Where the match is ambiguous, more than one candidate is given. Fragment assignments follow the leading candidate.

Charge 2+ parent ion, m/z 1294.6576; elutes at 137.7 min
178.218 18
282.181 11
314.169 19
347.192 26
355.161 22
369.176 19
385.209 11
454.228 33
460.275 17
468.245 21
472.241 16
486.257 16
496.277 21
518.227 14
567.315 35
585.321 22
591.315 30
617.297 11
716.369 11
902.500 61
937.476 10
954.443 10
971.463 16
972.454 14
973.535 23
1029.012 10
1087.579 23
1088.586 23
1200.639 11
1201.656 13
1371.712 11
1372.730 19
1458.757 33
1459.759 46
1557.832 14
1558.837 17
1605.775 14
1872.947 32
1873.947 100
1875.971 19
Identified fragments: 347.192 y3; 460.275 y4; 591.315 y5; 902.500 y8; 973.535 y9; 1087.579 y10; 1371.712 y13; 1458.757 y14; 1557.832 y15; 1872.947 y18; 314.169 b3; 385.209 b4; 472.241 b5; 585.321 b6; 716.369 b7; 454.228 b5-H2O; 567.315 b6-H2O; 1088.586 y10 M+1; 1459.759 y14 M+1; 1558.837 y15 M+1
Best hit: VVDASIMPSMVSGNLNAPTIMIAEK
Confidence: confident
Modified residues: none
Calculated monoisotopic mass: 2587.3060 Da
Share of listed intensity explained: 57%
Backbone bonds with an ion: 14 of 24
Neutral mass: 2587.301 Da
Order taken from the database: V1-D3, P8-M10, G13-L15, P18-I20, A23-K25

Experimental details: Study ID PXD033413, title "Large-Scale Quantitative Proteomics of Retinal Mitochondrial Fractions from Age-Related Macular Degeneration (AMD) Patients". Sample: Homo sapiens. Recorded for this sample: material: retinal pigment epithelium, organelle-enriched fraction; clinical group: early AMD (Minnesota Grading System stage 2). Digest: trypsin. Instrument: Orbitrap Fusion Lumos.